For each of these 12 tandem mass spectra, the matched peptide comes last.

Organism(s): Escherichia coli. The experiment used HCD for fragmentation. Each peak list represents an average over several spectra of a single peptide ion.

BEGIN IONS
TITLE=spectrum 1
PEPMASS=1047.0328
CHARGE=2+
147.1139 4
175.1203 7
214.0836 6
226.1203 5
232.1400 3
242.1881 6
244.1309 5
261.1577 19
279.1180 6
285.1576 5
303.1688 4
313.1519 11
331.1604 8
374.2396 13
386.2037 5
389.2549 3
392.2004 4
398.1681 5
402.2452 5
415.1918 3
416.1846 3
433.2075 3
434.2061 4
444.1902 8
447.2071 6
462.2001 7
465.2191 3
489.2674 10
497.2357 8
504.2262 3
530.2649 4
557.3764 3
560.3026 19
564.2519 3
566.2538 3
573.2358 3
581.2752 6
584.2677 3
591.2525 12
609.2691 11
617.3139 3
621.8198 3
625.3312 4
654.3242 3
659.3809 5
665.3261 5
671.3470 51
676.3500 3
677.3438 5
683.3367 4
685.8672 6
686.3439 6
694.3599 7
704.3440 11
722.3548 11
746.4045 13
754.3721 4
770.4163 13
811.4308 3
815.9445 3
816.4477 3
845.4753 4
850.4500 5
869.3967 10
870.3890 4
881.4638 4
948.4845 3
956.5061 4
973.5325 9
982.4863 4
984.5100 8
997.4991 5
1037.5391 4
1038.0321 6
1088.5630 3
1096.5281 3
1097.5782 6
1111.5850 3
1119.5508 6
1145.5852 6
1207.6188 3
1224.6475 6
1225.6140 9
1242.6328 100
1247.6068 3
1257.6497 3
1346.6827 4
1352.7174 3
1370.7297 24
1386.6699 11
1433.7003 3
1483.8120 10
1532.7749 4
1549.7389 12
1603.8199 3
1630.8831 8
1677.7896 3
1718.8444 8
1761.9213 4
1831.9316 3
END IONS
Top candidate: GSSVMFLKPGDQ[Deamidated]VSVADLNK
How sure: very strong
Calculated mass: 2092.0511 Da
Protein: D-alanyl-D-alanine carboxypeptidase DacC (dacC, P08506)
Annotated peaks: 147.1139: y1; 214.0836: b3-H2O; 244.1309: y2-NH3; 261.1577: y2; 303.1688: a4; 313.1519: b4-H2O; 331.1604: b4; 374.2396: y3; 389.2549: internal-FLK; 392.2004: internal-MFL; 434.2061: a5; 444.1902: b5-H2O; 462.2001: b5; 465.2191: internal-SVMF; 489.2674: y4; 560.3026: y5; 581.2752: a6; 591.2525: b6-H2O; 609.2691: b6; 659.3809: y6; 665.3261: b13-H2O^2; 677.3438: y13-H2O^2; 694.3599: a7; 704.3440: b7-H2O; 722.3548: b7; 746.4045: y7; 816.4477: y15^2; 845.4753: y8; 850.4500: b8; 956.5061: y9-H2O; 1038.0321: parent-H2O^2; 1119.5508: b11; 1225.6140: y12-H2O

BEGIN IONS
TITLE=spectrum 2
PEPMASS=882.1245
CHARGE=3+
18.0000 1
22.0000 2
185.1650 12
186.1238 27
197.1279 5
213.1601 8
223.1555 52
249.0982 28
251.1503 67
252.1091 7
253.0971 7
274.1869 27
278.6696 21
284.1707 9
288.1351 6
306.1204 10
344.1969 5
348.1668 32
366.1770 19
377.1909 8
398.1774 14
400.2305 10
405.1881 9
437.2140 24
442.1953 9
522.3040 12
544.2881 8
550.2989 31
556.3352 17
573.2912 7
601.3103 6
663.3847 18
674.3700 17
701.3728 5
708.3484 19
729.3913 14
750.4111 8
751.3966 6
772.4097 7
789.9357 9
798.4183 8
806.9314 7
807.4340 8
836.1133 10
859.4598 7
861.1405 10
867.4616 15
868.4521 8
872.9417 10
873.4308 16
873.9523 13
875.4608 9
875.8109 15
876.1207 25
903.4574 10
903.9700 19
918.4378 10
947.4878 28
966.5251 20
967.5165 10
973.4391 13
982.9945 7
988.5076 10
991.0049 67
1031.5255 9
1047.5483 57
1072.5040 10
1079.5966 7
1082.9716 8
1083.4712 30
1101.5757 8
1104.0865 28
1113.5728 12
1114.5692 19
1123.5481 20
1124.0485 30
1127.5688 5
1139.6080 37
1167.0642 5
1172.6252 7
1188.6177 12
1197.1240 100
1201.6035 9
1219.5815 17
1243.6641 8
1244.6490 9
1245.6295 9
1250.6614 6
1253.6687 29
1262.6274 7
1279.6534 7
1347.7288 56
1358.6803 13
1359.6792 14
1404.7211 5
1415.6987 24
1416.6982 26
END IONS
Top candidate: HLDALLSSGHN[Deamidated]VVGVFTQPDRPAGR
How sure: strong
Calculated mass: 2643.3517 Da
Protein: Methionyl-tRNA formyltransferase (fmt, P23882)
Annotated peaks: 223.1555: a2; 251.1503: b2; 278.6696: y5^2; 348.1668: b3-H2O; 366.1770: b3; 400.2305: y4; 437.2140: b4; 442.1953: internal-TQPD; 522.3040: a5; 550.2989: b5; 556.3352: y5; 663.3847: b6; 750.4111: b7; 751.3966: y7-NH3; 798.4183: y15-H2O^2; 807.4340: y15^2; 876.1207: parent-H2O^3; 982.9945: y19-NH3^2; 1031.5255: b10; 1114.5692: b21-NH3^2; 1127.5688: y10-NH3; 1188.6177: y23-H2O^2; 1243.6641: y11; 1244.6490: y11+i; 1245.6295: b12

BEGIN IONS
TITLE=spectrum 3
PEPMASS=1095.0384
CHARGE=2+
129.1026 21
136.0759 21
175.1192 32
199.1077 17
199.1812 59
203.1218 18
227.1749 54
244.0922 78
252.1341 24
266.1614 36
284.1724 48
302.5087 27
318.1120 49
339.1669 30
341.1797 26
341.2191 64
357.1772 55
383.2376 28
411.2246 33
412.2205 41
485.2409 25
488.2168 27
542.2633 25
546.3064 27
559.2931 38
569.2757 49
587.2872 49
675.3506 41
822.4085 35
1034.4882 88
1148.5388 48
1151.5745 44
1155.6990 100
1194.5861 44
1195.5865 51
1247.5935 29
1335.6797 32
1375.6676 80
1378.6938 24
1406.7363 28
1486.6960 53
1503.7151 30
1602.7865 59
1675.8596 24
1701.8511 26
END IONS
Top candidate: GLGEMVVQGAVNPDEFYVHK
How sure: very strong
Calculated mass: 2188.0623 Da
Protein: Phosphoenolpyruvate synthase (ppsA, P23538)
Annotated peaks: 129.1026: y1-H2O; 136.0759: imm. Y; 266.1614: y2-H2O; 284.1724: y2; 318.1120: internal-GEM; 339.1669: b4-H2O; 357.1772: b4; 383.2376: y3; 488.2168: b5; 546.3064: y4; 559.2931: a6; 569.2757: b6-H2O; 587.2872: b6; 822.4085: y6; 1034.4882: y8; 1148.5388: y9; 1247.5935: y10; 1375.6676: y12; 1486.6960: y13-NH3; 1503.7151: y13; 1602.7865: y14; 1701.8511: y15

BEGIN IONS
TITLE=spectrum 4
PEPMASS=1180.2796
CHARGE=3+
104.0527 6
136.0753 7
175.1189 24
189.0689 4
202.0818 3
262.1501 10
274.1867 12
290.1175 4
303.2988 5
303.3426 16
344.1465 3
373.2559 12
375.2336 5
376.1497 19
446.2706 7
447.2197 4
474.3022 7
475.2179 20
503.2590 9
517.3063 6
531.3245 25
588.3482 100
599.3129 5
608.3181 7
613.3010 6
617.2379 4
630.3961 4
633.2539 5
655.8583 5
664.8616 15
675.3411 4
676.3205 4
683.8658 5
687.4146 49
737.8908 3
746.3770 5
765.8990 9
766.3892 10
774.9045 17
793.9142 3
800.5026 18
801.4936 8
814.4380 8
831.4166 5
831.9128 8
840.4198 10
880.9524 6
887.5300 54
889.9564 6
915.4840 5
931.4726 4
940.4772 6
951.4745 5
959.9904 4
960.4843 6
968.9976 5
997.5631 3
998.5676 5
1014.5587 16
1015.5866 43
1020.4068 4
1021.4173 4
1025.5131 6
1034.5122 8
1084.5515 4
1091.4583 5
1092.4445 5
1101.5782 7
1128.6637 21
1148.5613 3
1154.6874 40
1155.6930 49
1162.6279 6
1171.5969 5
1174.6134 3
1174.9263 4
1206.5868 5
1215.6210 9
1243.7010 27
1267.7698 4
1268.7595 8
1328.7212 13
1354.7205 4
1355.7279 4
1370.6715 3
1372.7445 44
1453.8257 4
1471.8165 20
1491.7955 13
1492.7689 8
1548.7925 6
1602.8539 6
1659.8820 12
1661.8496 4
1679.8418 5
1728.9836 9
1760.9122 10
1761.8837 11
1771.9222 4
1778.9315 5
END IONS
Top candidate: GTSTRPTLTVSNLYGMVTGMVEDLQSLVGGTVVR
How sure: very strong
Calculated mass: 3537.8171 Da
Annotated peaks: 104.0527: imm. M; 136.0753: imm. Y; 175.1189: y1; 189.0689: internal-GM; 202.0818: internal-SN; 274.1867: y2; 290.1175: internal-TGM; 344.1465: internal-VED; 373.2559: y3; 474.3022: y4; 503.2590: b5; 531.3245: y5; 588.3482: y6; 599.3129: b12-H2O^2; 608.3181: b12^2; 655.8583: b13-H2O^2; 664.8616: b13^2; 687.4146: y7; 737.8908: b14-NH3^2; 746.3770: b14^2; 765.8990: b15-H2O^2; 766.3892: b15-NH3^2; 774.9045: b15^2; 800.5026: y8; 801.4936: y8+i; 814.4380: b8; 831.4166: b16-H2O^2; 831.9128: b16-NH3^2; 840.4198: b16^2; 880.9524: y17^2; 887.5300: y9; 889.9564: b17^2; 915.4840: b9; 931.4726: b18-H2O^2; 940.4772: b18^2; 959.9904: b19-H2O^2; 960.4843: b19-NH3^2; 968.9976: b19^2; 998.5676: y10-NH3; 1014.5587: b10; 1015.5866: y10; 1025.5131: b20-H2O^2; 1034.5122: b20^2; 1084.5515: b11-NH3; 1101.5782: b11; 1128.6637: y11; 1148.5613: b22^2; 1162.6279: y22^2; 1174.6134: parent-NH3^3; 1215.6210: b12; 1243.7010: y12; 1328.7212: b13; 1354.7205: y13-H2O; 1355.7279: y13-NH3; 1372.7445: y13; 1453.8257: y14-H2O; 1471.8165: y14; 1491.7955: b14; 1548.7925: b15; 1602.8539: y15; 1659.8820: y16; 1661.8496: b16-H2O; 1679.8418: b16; 1760.9122: y17; 1761.8837: b17-NH3; 1778.9315: b17

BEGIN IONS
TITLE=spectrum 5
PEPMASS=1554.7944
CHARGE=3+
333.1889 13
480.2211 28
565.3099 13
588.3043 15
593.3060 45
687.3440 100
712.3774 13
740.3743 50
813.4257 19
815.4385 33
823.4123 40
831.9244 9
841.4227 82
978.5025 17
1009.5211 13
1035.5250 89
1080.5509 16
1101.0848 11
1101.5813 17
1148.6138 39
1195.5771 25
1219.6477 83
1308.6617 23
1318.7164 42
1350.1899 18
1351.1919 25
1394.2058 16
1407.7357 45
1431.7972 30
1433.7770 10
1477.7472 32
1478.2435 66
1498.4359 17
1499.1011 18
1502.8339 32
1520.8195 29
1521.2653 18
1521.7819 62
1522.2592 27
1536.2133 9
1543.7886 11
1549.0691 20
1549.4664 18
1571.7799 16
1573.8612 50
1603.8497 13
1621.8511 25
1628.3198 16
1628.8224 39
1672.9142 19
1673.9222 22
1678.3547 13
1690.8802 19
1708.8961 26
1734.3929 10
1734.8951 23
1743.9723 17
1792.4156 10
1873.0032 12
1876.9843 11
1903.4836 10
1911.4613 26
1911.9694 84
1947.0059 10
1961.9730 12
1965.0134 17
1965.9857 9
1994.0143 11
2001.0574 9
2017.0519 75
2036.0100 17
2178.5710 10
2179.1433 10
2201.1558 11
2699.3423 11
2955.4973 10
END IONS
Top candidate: GLHGDLFTPAADLVLTSPASPATNDAEQEAVAALVALGYKPQEASR
How sure: very strong
Calculated mass: 4661.3613 Da
Annotated peaks: 333.1889: y3; 480.2211: b5; 565.3099: a6; 593.3060: b6; 687.3440: y6; 712.3774: a7; 740.3743: b7; 813.4257: a8; 815.4385: y7; 823.4123: b8-H2O; 841.4227: b8; 978.5025: y8; 1009.5211: b10; 1035.5250: y9; 1080.5509: b11; 1101.0848: y21^2; 1101.5813: y21^2+i; 1148.6138: y10; 1195.5771: b12; 1219.6477: y11; 1308.6617: b13; 1318.7164: y12; 1350.1899: y26^2; 1407.7357: b14; 1431.7972: y13; 1477.7472: y29^2; 1478.2435: y29^2+i; 1502.8339: y14; 1520.8195: b15; 1521.2653: y30^2; 1521.7819: y30^2+i; 1522.2592: y30^2+2i; 1571.7799: y31^2; 1573.8612: y15; 1603.8497: b16-H2O; 1621.8511: b16; 1628.3198: y32^2; 1628.8224: y32^2+i; 1690.8802: b17-H2O; 1708.8961: b17; 1734.3929: y34^2; 1734.8951: y34^2+i; 1743.9723: y17; 1876.9843: b19; 2201.1558: y21

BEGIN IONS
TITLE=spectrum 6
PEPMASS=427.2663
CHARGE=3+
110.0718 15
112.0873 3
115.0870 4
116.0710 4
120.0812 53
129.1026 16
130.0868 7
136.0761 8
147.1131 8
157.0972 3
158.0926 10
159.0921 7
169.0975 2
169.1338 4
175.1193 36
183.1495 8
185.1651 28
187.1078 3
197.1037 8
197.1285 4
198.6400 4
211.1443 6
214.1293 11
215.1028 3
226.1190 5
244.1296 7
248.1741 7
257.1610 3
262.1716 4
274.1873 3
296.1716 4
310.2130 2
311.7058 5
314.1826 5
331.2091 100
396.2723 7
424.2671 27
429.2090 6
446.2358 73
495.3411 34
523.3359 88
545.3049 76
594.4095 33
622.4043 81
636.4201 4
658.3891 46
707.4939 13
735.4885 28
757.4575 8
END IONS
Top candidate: GRPLVVLVDGVR
How sure: very strong
Calculated mass: 1278.7772 Da
Annotated peaks: 112.0873: imm. R-NH3; 129.1026: internal-GV-CO; 157.0972: internal-GV; 158.0926: y1-NH3; 175.1193: y1; 183.1495: internal-PL-CO; 187.1078: internal-VD-CO; 197.1037: b2-NH3; 211.1443: internal-PL; 214.1293: b2; 215.1028: internal-VD; 257.1610: y2-NH3; 262.1716: b5^2; 274.1873: y2; 310.2130: internal-PLV; 311.7058: b6^2; 314.1826: y3-NH3; 331.2091: y3; 396.2723: a4; 424.2671: b4; 429.2090: y4-NH3; 446.2358: y4; 495.3411: a5; 523.3359: b5; 545.3049: y5; 594.4095: a6; 622.4043: b6; 658.3891: y6; 707.4939: a7; 735.4885: b7; 757.4575: y7

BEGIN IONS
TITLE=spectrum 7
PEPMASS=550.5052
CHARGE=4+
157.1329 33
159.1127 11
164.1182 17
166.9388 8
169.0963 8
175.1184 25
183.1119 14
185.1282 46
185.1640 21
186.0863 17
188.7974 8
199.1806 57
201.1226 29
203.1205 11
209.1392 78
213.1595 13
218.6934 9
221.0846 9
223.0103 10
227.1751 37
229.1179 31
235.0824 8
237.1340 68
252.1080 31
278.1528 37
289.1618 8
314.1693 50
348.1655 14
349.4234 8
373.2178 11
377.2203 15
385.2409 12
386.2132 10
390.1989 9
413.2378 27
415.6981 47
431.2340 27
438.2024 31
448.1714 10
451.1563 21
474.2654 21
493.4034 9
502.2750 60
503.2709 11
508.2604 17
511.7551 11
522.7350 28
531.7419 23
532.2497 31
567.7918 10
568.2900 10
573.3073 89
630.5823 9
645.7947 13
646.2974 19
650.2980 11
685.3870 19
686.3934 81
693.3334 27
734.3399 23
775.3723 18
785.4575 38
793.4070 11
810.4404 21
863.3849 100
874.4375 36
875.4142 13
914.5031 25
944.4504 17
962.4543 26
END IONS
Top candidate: HNIEAQHMTIDTN[Deamidated]GQMVMK
How sure: strong
Calculated mass: 2197.9918 Da
Protein: Uncharacterized protein YeaC (yeaC, P76231)
Annotated peaks: 235.0824: b2-NH3; 252.1080: b2; 278.1528: y2; 348.1655: b3-NH3; 377.2203: y3; 415.6981: b7^2; 508.2604: y4; 522.7350: b9-H2O^2; 531.7419: b9^2; 645.7947: b11^2; 646.2974: b11^2+i; 693.3334: b6

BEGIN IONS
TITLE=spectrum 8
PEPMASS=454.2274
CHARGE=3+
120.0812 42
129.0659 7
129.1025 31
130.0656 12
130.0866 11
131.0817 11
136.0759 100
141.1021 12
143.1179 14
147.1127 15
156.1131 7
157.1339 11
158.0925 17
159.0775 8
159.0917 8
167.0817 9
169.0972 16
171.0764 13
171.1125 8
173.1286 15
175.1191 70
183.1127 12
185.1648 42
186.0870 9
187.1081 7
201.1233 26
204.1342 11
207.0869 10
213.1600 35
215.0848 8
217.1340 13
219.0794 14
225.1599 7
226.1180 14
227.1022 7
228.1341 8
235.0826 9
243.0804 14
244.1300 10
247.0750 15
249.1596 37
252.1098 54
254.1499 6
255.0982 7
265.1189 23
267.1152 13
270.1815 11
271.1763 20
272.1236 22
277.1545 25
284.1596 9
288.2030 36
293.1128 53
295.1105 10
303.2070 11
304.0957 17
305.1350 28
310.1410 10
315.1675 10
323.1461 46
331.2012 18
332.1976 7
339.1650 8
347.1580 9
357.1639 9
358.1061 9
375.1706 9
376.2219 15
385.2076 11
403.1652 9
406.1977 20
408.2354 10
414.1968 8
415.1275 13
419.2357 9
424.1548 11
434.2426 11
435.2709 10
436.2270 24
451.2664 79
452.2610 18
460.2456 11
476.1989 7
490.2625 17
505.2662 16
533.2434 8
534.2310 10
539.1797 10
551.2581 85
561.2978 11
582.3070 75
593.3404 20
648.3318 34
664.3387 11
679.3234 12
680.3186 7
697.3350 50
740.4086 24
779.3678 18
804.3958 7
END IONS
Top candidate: HNALDLDMYLR
How sure: very strong
Calculated mass: 1359.6605 Da
Annotated peaks: 136.0759: imm. Y; 158.0925: y1-NH3; 175.1191: y1; 186.0870: internal-NA; 219.0794: internal-DM-CO; 235.0826: b2-NH3; 247.0750: internal-DM; 249.1596: internal-YL-CO; 252.1098: b2; 267.1152: internal-MY-CO; 271.1763: y2-NH3; 277.1545: internal-YL; 288.2030: y2; 295.1105: internal-MY; 305.1350: b3-H2O; 323.1461: b3; 408.2354: a4; 414.1968: internal-NALD; 434.2426: y3-NH3; 436.2270: b4; 451.2664: y3; 533.2434: b5-H2O; 534.2310: b5-NH3; 551.2581: b5; 582.3070: y4; 664.3387: b6; 679.3234: y5-H2O; 680.3186: y5-H2O+i; 697.3350: y5; 779.3678: b7

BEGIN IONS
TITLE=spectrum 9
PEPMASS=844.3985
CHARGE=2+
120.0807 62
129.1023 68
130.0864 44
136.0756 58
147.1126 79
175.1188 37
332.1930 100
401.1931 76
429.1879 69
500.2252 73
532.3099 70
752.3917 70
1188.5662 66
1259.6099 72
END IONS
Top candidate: GSFHAC[Carbamidomethyl]YLGYSIGQK
How sure: strong
Calculated mass: 1686.7824 Da
Protein: [Ribosomal protein uS5]-alanine N-acetyltransferase (rimJ, P0A948)
Annotated peaks: 120.0807: imm. F; 129.1023: y1-H2O; 130.0864: y1-NH3; 136.0756: imm. Y; 147.1126: y1; 332.1930: y3; 401.1931: a4; 429.1879: b4; 500.2252: b5; 532.3099: y5; 752.3917: y7; 1188.5662: y10; 1259.6099: y11

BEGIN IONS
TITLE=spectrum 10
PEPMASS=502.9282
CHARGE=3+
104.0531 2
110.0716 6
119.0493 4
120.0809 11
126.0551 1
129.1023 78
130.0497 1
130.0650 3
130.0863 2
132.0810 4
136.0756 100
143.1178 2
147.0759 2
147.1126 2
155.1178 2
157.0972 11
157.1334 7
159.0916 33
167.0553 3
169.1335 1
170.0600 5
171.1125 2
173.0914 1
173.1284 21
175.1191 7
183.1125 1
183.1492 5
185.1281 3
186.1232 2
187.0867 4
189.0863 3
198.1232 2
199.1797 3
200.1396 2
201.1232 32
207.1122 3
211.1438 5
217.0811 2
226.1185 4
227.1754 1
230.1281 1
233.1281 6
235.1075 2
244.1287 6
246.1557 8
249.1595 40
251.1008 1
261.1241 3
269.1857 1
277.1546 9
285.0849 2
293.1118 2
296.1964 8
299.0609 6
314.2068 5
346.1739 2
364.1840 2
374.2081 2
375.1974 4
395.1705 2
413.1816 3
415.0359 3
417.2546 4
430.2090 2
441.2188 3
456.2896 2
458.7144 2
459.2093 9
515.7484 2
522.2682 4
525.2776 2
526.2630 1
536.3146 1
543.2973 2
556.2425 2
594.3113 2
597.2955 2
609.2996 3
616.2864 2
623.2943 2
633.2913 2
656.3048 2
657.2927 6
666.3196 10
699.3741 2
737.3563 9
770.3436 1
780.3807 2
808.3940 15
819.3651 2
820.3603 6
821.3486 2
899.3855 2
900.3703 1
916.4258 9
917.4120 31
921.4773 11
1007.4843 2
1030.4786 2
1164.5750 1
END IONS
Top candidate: GVWN[Deamidated]KLAAGSFEAR
How sure: very strong
Calculated mass: 1505.7627 Da
Protein: D-3-phosphoglycerate dehydrogenase (serA, P0A9T0)
Annotated peaks: 120.0809: imm. F; 129.1023: a2; 157.0972: b2; 159.0916: imm. W; 175.1191: y1; 246.1557: y2; 375.1974: y3; 430.2090: internal-WN[Deamidated]K; 522.2682: y4; 543.2973: internal-WN[Deamidated]KL; 609.2996: y5; 666.3196: y6; 699.3741: b6; 737.3563: y7; 808.3940: y8; 921.4773: y9

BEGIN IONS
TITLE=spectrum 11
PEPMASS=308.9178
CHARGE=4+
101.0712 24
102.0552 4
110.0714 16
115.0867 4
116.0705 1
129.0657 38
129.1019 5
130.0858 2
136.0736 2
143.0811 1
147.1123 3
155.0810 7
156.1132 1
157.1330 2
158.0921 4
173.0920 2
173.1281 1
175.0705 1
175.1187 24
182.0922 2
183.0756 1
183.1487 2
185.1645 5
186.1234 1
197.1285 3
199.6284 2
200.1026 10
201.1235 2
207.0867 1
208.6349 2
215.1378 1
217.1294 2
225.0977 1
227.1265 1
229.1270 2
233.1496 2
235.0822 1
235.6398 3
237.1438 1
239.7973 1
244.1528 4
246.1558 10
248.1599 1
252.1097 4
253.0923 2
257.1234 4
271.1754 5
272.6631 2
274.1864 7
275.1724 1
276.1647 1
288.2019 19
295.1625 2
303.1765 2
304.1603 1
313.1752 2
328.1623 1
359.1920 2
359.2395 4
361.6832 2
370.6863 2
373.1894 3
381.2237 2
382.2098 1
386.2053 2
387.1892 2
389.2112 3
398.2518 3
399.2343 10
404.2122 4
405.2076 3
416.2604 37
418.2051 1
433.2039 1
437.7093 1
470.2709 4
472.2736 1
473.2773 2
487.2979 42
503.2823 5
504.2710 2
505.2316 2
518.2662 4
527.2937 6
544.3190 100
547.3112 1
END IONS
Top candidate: HNKLDHEIAR
How sure: very strong
Calculated mass: 1231.6422 Da
Protein: Uncharacterized protein YdcH (ydcH, P0ACW6)
Annotated peaks: 102.0552: imm. E; 110.0714: imm. H; 158.0921: y1-NH3; 175.1187: y1; 182.0922: b3-NH3^2; 229.1270: y2-NH3; 235.0822: b2-NH3; 235.6398: y4-H2O^2; 246.1558: y2; 252.1097: b2; 313.1752: y5^2; 359.2395: y3; 361.6832: y6-H2O^2; 370.6863: y6^2; 373.1894: b6^2; 437.7093: b7^2; 470.2709: y4-H2O

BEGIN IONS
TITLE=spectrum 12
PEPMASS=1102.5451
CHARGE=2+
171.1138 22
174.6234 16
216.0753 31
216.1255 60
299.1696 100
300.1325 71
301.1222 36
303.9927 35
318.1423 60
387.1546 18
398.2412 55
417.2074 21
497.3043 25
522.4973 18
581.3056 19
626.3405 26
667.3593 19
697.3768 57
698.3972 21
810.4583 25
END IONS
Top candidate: GIQVVEAINGATTEEGAFVQGN
How sure: strong
Calculated mass: 2203.0757 Da
Protein: Antigen 43 (flu, P39180)
Annotated peaks: 171.1138: b2; 299.1696: b3; 300.1325: y3-H2O; 301.1222: y3-NH3; 318.1423: y3; 387.1546: internal-EEGA; 398.2412: b4; 417.2074: y4; 497.3043: b5; 626.3405: b6; 697.3768: b7; 810.4583: b8